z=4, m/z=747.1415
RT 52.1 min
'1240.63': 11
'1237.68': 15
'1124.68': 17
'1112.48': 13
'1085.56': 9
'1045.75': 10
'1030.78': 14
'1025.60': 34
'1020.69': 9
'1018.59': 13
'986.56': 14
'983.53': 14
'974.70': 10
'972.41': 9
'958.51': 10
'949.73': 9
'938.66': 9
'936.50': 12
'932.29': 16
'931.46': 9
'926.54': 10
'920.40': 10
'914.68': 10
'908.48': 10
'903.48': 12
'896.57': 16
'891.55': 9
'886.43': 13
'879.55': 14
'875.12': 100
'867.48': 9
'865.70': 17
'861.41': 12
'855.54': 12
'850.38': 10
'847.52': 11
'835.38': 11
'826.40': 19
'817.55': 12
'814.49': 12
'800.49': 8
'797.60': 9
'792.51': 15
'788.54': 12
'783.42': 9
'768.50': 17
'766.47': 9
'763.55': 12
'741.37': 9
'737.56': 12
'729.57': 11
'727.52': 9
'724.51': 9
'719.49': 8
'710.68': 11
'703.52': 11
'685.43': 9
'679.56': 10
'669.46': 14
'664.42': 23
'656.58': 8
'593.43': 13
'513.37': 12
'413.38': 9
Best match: KAQAGAAAVGAEVLPPWKQEGYVATSETR - high
Calculated mass: 2984.5356 Da; Backbone bonds with an ion: 13 of 28; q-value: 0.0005; Protein match: Titin (TTN, A0ABM5EUM0); Location: 340-368; Taxon: Pogona vitticeps; Order taken from the database: K1-A8, P15-K18, Q19-E20, T25-R29
Peak labels: b10++ 413.38; b12++ 513.37; y5 593.43; y6 664.42; b8 669.46; y7 763.55; b9 768.50; y15++ 875.12; b11-NH3 879.55; b11 896.57; y8-H2O 908.48; y8 926.54; y16++ 931.46; y9 983.53; b12 1025.60; b21++ 1030.78; y18++ 1045.75; y10 or b22++ 1112.48; b13 1124.68; b14 1237.68; y11 1240.63

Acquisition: Organism(s): Pogona vitticeps. Digestion was done with trypsin. Instrument | Orbitrap Fusion Lumos. Fragments were measured at unit resolution, so match them within 0.5 m/z.